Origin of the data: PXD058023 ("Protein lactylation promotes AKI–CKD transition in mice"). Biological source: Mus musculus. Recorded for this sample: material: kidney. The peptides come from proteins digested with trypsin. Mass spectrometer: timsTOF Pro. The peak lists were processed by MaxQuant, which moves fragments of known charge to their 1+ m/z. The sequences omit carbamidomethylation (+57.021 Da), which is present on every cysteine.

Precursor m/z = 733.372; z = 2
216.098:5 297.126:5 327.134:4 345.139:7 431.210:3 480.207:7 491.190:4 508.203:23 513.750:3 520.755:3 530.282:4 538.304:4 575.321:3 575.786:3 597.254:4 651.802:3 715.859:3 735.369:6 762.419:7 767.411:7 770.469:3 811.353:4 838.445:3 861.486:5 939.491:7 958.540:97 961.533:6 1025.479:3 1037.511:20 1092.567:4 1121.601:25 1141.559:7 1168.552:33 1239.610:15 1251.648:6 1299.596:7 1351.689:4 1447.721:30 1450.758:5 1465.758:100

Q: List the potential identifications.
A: NTEYPVEK(hib)LMR (confidence 90%)

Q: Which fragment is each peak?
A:
b2 216.098
b3-H2O 327.134
b3 345.139
a4 480.207
b4 508.203
y5 762.419
y6 861.486
y7 958.540
y8 1121.601
y10 1351.689

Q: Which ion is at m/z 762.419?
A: That peak, m/z 762.419, is y5: the last 5 residues (EKLMR), charge 1+.

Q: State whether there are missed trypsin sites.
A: No.